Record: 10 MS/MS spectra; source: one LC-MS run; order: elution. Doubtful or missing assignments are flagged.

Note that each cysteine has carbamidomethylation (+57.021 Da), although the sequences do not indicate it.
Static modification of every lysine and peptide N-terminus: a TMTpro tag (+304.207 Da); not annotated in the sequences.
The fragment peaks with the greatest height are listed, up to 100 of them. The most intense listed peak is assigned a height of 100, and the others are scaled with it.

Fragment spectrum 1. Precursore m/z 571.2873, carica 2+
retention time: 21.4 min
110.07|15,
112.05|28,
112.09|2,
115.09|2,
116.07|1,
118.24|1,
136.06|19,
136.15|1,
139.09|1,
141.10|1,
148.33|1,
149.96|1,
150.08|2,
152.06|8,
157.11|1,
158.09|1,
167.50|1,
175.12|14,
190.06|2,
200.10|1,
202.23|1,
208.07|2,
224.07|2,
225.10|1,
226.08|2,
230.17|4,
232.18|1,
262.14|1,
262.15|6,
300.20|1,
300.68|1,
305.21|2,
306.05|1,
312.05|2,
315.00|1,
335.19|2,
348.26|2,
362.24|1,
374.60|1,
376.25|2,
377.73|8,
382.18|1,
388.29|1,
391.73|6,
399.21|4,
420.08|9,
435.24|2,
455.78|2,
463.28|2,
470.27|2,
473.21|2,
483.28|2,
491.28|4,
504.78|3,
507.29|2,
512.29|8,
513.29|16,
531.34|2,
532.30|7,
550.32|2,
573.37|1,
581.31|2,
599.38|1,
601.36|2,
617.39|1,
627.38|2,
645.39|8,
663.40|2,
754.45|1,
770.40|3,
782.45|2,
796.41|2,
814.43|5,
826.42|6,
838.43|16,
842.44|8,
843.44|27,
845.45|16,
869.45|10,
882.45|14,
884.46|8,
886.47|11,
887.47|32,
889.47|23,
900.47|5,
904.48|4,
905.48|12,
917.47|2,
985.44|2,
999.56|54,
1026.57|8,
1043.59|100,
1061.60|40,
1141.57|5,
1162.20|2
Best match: GTS[+79.9663]LHSR (90%)
Elemental formula: C38[13C]7H78N13[15N]2O17P; Neutral mass: 1140.560 Da
Annotated peaks:
- Imm-H, 110.07
- Imm-R-NH3, 112.09
- y1-H2O, 157.11
- y1-NH3, 158.09
- y1, 175.12
- y2, 262.15
- intact tag, 305.21
- b1, 362.24
- y3-NH3, 382.18
- b5-H3PO4++, 391.73
- y3, 399.21
- b6-H3PO4++, 435.24
- b2, 463.28
- y4, 512.29
- b3-H3PO4, 532.30
- y5-H3PO4, 581.31
- b4-H3PO4, 645.39
- b5-H3PO4, 782.45
- precursor, 1141.57

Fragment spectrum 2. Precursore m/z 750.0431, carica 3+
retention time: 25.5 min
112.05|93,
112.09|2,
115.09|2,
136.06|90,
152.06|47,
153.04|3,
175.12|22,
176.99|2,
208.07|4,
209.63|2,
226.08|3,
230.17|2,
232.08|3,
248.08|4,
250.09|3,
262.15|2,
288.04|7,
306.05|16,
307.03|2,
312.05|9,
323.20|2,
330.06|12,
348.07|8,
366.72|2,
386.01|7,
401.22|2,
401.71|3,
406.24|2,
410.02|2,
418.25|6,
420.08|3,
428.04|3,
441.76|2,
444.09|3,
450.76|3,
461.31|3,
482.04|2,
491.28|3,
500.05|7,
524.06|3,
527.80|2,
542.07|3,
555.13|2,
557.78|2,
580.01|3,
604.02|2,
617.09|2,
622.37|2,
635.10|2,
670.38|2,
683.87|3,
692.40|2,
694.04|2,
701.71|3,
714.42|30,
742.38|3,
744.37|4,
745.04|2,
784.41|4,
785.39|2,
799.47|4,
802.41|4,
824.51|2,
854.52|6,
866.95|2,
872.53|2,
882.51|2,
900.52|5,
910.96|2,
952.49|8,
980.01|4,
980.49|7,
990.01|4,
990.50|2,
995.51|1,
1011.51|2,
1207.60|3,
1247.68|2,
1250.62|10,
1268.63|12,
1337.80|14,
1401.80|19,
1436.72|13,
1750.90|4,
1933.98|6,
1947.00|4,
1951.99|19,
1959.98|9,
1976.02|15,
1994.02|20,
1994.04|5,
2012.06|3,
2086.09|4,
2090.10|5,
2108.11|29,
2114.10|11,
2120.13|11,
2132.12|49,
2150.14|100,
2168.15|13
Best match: RPSS[+79.9663]PAPGPSQPATDSRR (95%)
Elemental formula: C84[13C]7H152N29[15N]2O33P; Neutral mass: 2247.107 Da
Annotated peaks:
- Imm-R-NH3, 112.09
- y1, 175.12
- y3++, 209.63
- b3++, 323.20
- y3-NH3, 401.22
- y7++, 401.71
- b5-H3PO4++, 406.24
- y3, 418.25
- b6-H3PO4++, 441.76
- b1, 461.31
- y10++, 557.78
- b4-H3PO4, 714.42
- precursor-NH3+++, 744.37
- y7-H2O, 784.41
- y7-NH3, 785.39
- y7, 802.41
- b15-H3PO4++, 866.95
- b6-H3PO4, 882.51
- a6, 952.49
- b6, 980.49
- y12-H2O, 1250.62
- y12, 1268.63
- y14, 1436.72
- b17-H3PO4, 1976.02

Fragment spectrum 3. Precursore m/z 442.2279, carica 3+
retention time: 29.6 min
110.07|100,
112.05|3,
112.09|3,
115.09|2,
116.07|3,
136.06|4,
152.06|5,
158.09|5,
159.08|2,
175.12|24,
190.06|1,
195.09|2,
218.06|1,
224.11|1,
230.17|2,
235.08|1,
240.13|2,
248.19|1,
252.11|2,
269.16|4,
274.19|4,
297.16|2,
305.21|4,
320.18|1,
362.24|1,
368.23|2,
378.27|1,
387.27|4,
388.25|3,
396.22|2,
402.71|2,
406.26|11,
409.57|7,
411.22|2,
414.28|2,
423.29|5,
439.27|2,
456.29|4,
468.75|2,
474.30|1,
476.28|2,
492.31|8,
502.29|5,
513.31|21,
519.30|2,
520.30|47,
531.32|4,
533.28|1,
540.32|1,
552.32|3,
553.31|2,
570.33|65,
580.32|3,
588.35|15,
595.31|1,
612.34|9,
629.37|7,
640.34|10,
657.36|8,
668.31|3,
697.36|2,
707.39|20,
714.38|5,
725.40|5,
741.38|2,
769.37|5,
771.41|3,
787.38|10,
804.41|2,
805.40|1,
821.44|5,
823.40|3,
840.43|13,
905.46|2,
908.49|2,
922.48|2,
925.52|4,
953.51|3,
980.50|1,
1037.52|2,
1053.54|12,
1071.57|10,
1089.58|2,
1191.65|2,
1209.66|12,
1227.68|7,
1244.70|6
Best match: TNHGGS[+79.9663]LVR (99%)
Elemental formula: C46[13C]7H91N16[15N]2O19P; Neutral mass: 1323.662 Da
Annotated peaks:
- Imm-H, 110.07
- Imm-R-NH3, 112.09
- y1-NH3, 158.09
- y1, 175.12
- int. HG, 195.09
- int. NH-CO, 224.11
- int. NH, 252.11
- y2, 274.19
- intact tag, 305.21
- b3-H2O++, 320.18
- a1, 378.27
- y3, 387.27
- b1, 406.26
- precursor-H3PO4+++, 409.57
- y8-H3PO4++, 411.22
- y4-H3PO4, 456.29
- a2, 492.31
- b2-H2O, 502.29
- y5-H3PO4, 513.31
- b2, 520.30
- y6-H3PO4, 570.33
- a3, 629.37
- b3-NH3, 640.34
- b3, 657.36
- y6, 668.31
- b4-NH3, 697.36
- y7-H3PO4, 707.39
- b4, 714.38
- b5, 771.41
- y8-H3PO4, 821.44
- b6-H3PO4, 840.43
- b7-H3PO4, 953.51

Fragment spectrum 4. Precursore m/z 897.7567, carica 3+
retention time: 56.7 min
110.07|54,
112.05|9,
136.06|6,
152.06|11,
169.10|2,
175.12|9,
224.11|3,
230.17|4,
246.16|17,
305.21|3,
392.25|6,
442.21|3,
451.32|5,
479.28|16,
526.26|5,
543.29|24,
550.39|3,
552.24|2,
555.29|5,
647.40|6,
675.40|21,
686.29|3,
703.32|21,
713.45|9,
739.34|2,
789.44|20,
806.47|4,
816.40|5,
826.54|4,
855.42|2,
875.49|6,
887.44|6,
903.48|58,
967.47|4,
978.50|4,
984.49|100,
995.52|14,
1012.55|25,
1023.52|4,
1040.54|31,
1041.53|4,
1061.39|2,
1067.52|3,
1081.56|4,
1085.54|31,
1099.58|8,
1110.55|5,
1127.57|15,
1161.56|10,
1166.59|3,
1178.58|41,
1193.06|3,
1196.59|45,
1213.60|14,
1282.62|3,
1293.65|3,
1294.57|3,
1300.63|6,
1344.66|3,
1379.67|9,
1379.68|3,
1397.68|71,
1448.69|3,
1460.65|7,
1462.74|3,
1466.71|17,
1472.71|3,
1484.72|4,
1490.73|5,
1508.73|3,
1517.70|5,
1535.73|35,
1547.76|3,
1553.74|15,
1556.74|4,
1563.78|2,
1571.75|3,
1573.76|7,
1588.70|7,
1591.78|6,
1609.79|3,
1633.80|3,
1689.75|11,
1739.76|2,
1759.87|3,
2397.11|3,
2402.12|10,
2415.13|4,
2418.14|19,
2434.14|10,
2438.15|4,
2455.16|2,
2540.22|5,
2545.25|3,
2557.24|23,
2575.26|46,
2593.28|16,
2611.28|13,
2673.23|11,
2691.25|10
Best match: SSPVNNHSS[+79.9663]PSQTPALCPAEAR (95%)
Elemental formula: C102[13C]7H177N32[15N]2O41PS; Neutral mass: 2690.248 Da
Annotated peaks:
- Imm-H, 110.07
- int. PA, 169.10
- y1, 175.12
- y2, 246.16
- intact tag, 305.21
- b1, 392.25
- int. PALC, 442.21
- b2, 479.28
- y5-NH3, 526.26
- y5, 543.29
- b8-H2O++, 555.29
- a4, 647.40
- b4, 675.40
- y6-NH3, 686.29
- y6, 703.32
- b5, 789.44
- y7, 816.40
- a6, 875.49
- y8, 887.44
- b6, 903.48
- y9-NH3, 967.47
- y9, 984.49
- a7, 1012.55
- b7-NH3, 1023.52
- b7, 1040.54
- y10-H2O, 1067.52
- y10, 1085.54
- a8, 1099.58
- b8-NH3, 1110.55
- b8, 1127.57
- b9-H3PO4, 1196.59
- y11, 1213.60
- y12-H2O, 1282.62
- b10-H3PO4, 1293.65
- b9, 1294.57
- y12, 1300.63
- y13-H2O, 1379.67
- y13, 1397.68
- b11-H2O, 1460.65
- y14-H3PO4, 1466.71
- b12-H3PO4, 1508.73
- y15-H3PO4, 1553.74
- b12-H2O, 1588.70
- b13-H3PO4, 1609.79
- b13-H2O, 1689.75
- precursor, 2691.25

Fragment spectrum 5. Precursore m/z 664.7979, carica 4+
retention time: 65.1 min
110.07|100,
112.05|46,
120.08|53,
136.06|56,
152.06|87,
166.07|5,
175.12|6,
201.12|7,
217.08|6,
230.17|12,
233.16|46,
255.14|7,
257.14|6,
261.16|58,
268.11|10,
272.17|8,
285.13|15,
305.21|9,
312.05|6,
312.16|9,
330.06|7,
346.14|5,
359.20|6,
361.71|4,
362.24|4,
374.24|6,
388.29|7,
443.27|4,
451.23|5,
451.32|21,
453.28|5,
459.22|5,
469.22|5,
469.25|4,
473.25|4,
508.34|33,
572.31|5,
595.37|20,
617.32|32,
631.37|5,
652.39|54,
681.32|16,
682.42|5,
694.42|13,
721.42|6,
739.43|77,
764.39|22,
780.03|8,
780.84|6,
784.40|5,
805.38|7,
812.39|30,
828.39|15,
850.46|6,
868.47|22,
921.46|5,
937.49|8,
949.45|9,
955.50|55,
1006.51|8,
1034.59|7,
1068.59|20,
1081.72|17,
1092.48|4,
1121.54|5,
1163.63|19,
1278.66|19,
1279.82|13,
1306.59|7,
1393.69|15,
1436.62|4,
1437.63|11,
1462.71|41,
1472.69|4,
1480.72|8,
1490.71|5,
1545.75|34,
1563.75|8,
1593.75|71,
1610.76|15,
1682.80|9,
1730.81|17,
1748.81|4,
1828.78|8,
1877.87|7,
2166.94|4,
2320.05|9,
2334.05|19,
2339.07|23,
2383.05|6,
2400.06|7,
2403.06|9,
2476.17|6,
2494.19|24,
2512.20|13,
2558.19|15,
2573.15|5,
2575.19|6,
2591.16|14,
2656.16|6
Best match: M[+15.9949]NDFHMS[+79.9663]DDEEKNSPR (99%)
Elemental formula: C94[13C]14H169N26[15N]4O41PS2; Neutral mass: 2655.162 Da
Annotated peaks:
- Imm-H, 110.07
- Imm-F, 120.08
- y1, 175.12
- y2-NH3, 255.14
- y2, 272.17
- intact tag, 305.21
- y3, 359.20
- y5++, 453.28
- y4, 473.25
- b3-CH4SO, 617.32
- b3, 681.32
- b4-CH4SO, 764.39
- y10++, 780.84
- b4, 828.39
- y6, 1034.59
- y7, 1163.63
- y8, 1278.66
- y9, 1393.69
- y10-H3PO4, 1462.71
- y11-H3PO4, 1593.75
- y12-H3PO4, 1730.81
- y12, 1828.78
- y13-H3PO4, 1877.87
- precursor, 2656.16

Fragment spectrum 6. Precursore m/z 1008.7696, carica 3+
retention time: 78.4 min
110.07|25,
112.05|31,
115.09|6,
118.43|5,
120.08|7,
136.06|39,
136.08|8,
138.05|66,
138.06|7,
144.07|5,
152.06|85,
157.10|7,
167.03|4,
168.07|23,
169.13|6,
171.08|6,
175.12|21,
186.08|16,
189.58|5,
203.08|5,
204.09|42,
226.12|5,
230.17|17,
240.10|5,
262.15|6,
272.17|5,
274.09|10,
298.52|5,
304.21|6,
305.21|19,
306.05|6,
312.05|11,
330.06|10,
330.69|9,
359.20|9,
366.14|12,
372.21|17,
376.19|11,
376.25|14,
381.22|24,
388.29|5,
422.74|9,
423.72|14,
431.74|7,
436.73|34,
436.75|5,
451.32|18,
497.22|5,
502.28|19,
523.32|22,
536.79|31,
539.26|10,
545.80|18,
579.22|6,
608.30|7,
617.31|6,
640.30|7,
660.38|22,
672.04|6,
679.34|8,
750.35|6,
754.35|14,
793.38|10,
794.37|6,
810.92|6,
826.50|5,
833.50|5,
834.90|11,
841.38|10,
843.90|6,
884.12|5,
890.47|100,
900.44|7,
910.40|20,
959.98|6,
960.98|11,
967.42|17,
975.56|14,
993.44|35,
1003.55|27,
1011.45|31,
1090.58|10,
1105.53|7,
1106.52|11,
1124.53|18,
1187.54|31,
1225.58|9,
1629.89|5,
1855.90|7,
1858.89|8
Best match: AFHTEISSS[+79.9663]ENNTLTS[+79.9663]SNTYNSR (45%) / AFHTEISS[+79.9663]SENNTLTS[+79.9663]SNTYNSR (35%) / AFHTEISSS[+79.9663]ENNTLTSS[+79.9663]NTYNSR (5%)
Neutral mass: 3023.287 Da
Annotated peaks, assuming the first:
- Imm-H, 110.07
- Imm-F, 120.08
- Imm-Y, 136.08
- y1, 175.12
- y2, 262.15
- intact tag, 305.21
- b3++, 330.69
- b4-H2O++, 372.21
- y3, 376.19
- b1, 376.25
- b4++, 381.22
- b5-H2O++, 436.73
- b6++, 502.28
- b2, 523.32
- b7-H2O++, 536.79
- y4, 539.26
- b7++, 545.80
- y5, 640.30
- b3, 660.38
- y6, 754.35
- y7, 841.38
- b5, 890.47
- y8-H3PO4, 910.40
- b15-H3PO4++, 959.98
- a6, 975.56
- b6, 1003.55
- y9-H3PO4, 1011.45
- b7, 1090.58
- y10-H3PO4, 1124.53
- y11-H3PO4, 1225.58

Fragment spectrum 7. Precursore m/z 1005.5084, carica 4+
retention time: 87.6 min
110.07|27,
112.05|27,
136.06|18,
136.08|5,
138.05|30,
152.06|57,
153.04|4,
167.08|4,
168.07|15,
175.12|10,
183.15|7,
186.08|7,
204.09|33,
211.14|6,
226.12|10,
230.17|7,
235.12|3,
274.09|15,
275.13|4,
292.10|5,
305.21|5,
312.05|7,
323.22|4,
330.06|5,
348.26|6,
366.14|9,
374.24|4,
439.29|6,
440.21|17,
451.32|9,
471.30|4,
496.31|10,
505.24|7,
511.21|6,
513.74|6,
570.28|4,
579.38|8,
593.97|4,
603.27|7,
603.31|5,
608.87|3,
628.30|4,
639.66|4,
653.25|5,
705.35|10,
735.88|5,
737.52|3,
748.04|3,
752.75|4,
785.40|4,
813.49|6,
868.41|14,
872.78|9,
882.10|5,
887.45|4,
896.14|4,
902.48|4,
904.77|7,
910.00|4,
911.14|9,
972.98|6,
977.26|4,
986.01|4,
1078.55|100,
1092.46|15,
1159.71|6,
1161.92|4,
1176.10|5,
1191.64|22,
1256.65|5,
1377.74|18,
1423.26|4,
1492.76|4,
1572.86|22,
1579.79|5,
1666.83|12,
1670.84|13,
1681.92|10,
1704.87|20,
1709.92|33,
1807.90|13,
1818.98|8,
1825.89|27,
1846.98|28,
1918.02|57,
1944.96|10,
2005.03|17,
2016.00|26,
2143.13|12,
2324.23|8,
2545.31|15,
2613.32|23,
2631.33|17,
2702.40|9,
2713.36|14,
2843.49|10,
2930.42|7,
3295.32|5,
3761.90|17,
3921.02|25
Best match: KAS[+79.9663]NPAGSGPNHHAPQLSSDSVLPLYSLGSGER (99%)
Elemental formula: C158[13C]14H275N46[15N]4O58P; Neutral mass: 4018.004 Da
Annotated peaks:
- Imm-H, 110.07
- Imm-Y, 136.08
- y1, 175.12
- int. PAG, 226.12
- intact tag, 305.21
- b3-H3PO4++, 439.29
- b4-H3PO4++, 496.31
- y5, 505.24
- b7-H3PO4++, 608.87
- int. PQLSSD, 628.30
- y7, 705.35
- b1, 737.52
- y8, 868.41
- y10, 1078.55
- b6-H3PO4, 1159.71
- y11, 1191.64
- y13, 1377.74
- y14, 1492.76
- y15, 1579.79
- y16, 1666.83
- y19, 2005.03
- b21-H3PO4, 2631.33
- b23-H3PO4, 2843.49
- y29, 2930.42

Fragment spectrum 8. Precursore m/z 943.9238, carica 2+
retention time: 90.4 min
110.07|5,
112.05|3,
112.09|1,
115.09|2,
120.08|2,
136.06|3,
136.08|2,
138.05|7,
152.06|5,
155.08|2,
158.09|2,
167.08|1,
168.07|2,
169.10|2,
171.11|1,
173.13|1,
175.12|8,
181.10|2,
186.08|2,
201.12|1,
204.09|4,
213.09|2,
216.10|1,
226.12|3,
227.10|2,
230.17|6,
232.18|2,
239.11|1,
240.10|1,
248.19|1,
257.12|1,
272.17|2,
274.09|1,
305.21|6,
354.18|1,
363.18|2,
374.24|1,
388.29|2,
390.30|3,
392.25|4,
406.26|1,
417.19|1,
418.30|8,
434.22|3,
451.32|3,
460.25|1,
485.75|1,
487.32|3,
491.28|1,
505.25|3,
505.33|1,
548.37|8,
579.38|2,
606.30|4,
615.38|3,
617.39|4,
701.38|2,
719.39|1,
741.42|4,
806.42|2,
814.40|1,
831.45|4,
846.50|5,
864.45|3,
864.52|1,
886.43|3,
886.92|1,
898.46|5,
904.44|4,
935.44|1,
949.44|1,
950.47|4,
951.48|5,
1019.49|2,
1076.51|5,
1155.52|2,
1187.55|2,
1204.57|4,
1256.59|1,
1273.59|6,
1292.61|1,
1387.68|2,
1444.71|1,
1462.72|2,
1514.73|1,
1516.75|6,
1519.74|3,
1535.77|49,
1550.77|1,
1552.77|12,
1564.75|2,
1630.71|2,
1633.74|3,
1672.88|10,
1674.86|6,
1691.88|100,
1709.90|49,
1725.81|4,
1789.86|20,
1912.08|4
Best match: LS[+79.9663]QGS[+79.9663]GSSITAAGMR (85%) / LS[+79.9663]QGSGS[+79.9663]SITAAGMR (5%)
Elemental formula: C64[13C]7H126N20[15N]2O31P2S; Neutral mass: 1885.833 Da
Annotated peaks, assuming the first:
- Imm-R-NH3, 112.09
- y1-NH3, 158.09
- y1, 175.12
- intact tag, 305.21
- y3, 363.18
- a1, 390.30
- y4-NH3, 417.19
- b1, 418.30
- y4, 434.22
- b2-H3PO4, 487.32
- y5, 505.25
- y6, 606.30
- b3-H3PO4, 615.38
- y7-H2O, 701.38
- y7, 719.39
- y8, 806.42
- y10, 950.47
- y11-H3PO4, 1019.49
- y12-H3PO4, 1076.51
- y13-H3PO4, 1204.57

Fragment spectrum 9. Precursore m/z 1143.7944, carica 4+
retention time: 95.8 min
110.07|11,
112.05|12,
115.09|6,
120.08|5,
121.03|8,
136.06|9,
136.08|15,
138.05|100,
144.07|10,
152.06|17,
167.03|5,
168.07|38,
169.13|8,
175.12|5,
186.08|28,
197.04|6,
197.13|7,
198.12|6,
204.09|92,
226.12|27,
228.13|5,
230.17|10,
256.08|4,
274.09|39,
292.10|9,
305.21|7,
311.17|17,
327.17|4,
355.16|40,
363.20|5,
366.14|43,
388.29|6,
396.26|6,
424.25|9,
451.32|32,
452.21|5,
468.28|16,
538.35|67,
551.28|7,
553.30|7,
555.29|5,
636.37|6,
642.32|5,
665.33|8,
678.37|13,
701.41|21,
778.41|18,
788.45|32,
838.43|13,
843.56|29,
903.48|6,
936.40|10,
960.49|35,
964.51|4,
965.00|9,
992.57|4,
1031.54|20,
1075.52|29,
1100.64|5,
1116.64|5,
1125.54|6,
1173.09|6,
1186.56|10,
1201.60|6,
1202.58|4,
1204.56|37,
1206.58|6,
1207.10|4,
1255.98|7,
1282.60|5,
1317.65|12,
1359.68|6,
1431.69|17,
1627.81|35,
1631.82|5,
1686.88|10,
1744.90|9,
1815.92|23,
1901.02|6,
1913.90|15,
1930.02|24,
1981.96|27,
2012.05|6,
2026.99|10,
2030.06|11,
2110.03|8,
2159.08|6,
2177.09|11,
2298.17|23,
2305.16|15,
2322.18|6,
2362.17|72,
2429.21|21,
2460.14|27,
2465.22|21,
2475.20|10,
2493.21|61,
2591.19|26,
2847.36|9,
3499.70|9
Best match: YVS[+79.9663]SDGTEKEEITM[+15.9949]QGMPQEPVNIEDGDSYSK (75%) / YVSS[+79.9663]DGTEKEEITM[+15.9949]QGMPQEPVNIEDGDSYSK (20%)
Neutral mass: 4571.148 Da
Annotated peaks, assuming the first:
- Imm-Y, 136.08
- int. PV-CO, 169.13
- int. PV, 197.13
- int. PQ-CO, 198.12
- int. PQ, 226.12
- int. NI, 228.13
- intact tag, 305.21
- int. PVN, 311.17
- int. PQE, 355.16
- int. PVNI, 424.25
- y1, 451.32
- int. PQEP, 452.21
- b1, 468.28
- y2, 538.35
- int. PQEPV, 551.28
- int. PVNIE, 553.30
- b3-H3PO4, 636.37
- int. PQEPVN, 665.33
- y3, 701.41
- y4, 788.45
- b5-H3PO4, 838.43
- y5, 903.48
- b5, 936.40
- y6, 960.49
- b12-H3PO4++, 965.00
- y7, 1075.52
- b8-H3PO4, 1125.54
- y8-H2O, 1186.56
- y8, 1204.56
- y9, 1317.65
- b19-H3PO4++, 1359.68
- y10, 1431.69
- y12, 1627.81
- b10-H3PO4, 1686.88
- b11-H3PO4, 1815.92
- b11, 1913.90
- y15, 1981.96
- b12, 2026.99
- b13-H3PO4, 2030.06
- b13-H2O, 2110.03
- b14-H3PO4, 2177.09
- b15-H3PO4, 2305.16
- b16-H3PO4, 2362.17
- b16, 2460.14
- b17-H3PO4, 2493.21
- b17, 2591.19
- b20-H3PO4, 2847.36

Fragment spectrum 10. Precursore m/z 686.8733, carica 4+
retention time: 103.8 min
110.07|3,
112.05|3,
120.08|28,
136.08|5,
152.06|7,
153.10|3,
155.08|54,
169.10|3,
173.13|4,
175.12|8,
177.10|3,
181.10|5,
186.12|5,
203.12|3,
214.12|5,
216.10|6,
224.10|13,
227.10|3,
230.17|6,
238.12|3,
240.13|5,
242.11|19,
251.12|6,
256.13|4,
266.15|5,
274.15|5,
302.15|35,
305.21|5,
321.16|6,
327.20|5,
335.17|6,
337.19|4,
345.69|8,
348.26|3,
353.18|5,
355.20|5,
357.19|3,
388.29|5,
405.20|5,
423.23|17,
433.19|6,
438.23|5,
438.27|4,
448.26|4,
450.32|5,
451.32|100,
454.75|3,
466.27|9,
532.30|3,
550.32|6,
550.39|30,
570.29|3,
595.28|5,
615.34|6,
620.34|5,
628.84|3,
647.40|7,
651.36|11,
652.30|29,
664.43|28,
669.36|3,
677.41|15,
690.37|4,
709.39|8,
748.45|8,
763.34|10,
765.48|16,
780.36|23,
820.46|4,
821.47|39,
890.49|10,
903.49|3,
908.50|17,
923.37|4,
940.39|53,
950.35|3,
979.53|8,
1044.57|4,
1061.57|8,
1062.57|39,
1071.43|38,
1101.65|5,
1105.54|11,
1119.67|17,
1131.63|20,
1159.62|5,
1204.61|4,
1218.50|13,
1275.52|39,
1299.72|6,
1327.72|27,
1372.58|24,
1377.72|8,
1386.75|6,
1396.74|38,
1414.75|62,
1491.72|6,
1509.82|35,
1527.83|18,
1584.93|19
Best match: GSTTGLSAT[+79.9663]PPASLPGSLTNVK (98%)
Elemental formula: C104[13C]14H201N26[15N]4O41P; Neutral mass: 2743.464 Da
Annotated peaks:
- int. PGS-H2O, 224.10
- int. PAS-H2O, 238.12
- int. PGS, 242.11
- int. PAS, 256.13
- int. PPA, 266.15
- intact tag, 305.21
- int. PPAS, 353.18
- int. SLPG, 355.20
- y1, 451.32
- int. PPASL, 466.27
- b3-H2O, 532.30
- b3, 550.32
- y2, 550.39
- int. PGSLTN, 570.29
- y3-NH3, 647.40
- b4, 651.36
- y3, 664.43
- b5-H2O, 690.37
- y4-NH3, 748.45
- y4, 765.48
- b6, 821.47
- b7-H2O, 890.49
- b7, 908.50
- b8, 979.53
- b9-H3PO4, 1062.57
- y8-H2O, 1101.65
- y8, 1119.67
- b10-H3PO4, 1159.62
- b12-H3PO4, 1327.72
- b13-H3PO4, 1414.75
- b14-H3PO4, 1527.83
- y13, 1584.93

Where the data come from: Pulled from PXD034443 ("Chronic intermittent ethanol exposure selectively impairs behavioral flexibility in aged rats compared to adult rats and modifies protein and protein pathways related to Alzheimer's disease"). organism=Rattus norvegicus. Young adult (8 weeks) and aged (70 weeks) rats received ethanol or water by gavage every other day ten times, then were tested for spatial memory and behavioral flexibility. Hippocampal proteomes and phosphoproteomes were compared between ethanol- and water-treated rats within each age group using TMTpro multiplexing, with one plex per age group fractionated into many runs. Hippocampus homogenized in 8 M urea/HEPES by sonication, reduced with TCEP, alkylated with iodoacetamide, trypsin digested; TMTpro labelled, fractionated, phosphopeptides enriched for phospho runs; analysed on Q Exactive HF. Enzyme used for proteolysis: trypsin. Instrument for these spectra: Q Exactive HF.